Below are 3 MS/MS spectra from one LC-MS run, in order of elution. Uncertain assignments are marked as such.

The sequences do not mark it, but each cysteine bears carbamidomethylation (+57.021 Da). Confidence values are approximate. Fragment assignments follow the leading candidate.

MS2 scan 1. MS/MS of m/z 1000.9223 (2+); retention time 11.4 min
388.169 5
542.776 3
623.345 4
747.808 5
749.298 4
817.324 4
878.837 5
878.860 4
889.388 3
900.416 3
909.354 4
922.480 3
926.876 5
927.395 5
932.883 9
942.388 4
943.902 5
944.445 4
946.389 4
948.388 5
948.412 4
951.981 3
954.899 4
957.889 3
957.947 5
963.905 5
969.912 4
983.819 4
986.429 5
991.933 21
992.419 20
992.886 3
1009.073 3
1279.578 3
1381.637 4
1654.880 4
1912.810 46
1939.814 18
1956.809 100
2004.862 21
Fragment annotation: no ion series assigned
Best hit: none found

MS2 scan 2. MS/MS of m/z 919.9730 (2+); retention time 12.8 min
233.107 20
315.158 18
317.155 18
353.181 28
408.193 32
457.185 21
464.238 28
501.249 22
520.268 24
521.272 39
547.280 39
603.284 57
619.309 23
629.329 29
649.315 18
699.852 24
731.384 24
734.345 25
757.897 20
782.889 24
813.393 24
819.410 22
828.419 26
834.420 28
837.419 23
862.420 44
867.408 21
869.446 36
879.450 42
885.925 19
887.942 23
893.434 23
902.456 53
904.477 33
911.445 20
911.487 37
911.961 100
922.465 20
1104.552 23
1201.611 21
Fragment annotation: no ion series assigned
Best hit: unidentified

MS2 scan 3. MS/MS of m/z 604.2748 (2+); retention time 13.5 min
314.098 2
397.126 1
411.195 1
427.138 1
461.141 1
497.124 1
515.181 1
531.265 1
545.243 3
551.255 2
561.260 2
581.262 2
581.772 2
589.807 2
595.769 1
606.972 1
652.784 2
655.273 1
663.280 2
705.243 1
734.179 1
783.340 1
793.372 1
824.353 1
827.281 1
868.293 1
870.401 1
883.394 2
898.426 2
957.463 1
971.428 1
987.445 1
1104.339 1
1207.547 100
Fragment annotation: no ion series assigned
Best hit: no confident match

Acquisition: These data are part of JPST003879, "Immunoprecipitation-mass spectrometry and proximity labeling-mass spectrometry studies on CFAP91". The material is from Mus musculus. The sample: method: nanoLC-MS/MS, timsTOF Pro. The peptides result from digestion with trypsin.